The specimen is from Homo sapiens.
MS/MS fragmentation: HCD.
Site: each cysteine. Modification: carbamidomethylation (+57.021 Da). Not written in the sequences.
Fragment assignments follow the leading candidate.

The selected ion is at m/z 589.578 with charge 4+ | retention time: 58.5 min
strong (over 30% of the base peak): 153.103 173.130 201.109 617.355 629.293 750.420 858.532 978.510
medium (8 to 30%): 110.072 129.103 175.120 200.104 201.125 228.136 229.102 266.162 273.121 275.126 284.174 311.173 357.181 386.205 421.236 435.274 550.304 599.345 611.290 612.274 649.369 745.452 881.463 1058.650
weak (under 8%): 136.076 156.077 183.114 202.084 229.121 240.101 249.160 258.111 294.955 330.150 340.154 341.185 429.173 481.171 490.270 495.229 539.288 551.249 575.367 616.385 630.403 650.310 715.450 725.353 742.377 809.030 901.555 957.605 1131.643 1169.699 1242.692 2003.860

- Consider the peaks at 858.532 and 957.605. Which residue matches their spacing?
  Between the peaks lies a gap of 99.073, matching valine (V), for which the residue mass is 99.068.

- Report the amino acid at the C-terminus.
  K (lysine).

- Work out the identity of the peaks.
  y2 284.17, y3 421.24, y5 617.36, y6 745.45, y7 858.53, y8 957.61, y9 1058.65, b2 201.13, b4 386.21, b6 629.29, b7 742.38, y1-18 129.10, y2-18 266.16, b2-18 183.11, b7-17 725.35, a2 173.13, internal-AQ 200.10, internal-SN 202.08, internal-VQ 228.14, internal-DL 229.12, internal-QE-18 240.10, internal-QE 258.11, internal-SNA 273.12, internal-HH 275.13, internal-QDL 357.18, internal-NAQD 429.17, imm H 110.07

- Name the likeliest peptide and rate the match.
  ISNAQDLAQEVQTVLKPVHHK, almost certain

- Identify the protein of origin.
  Protein PALS1 (PALS1, Q8N3R9), residues 183 to 203.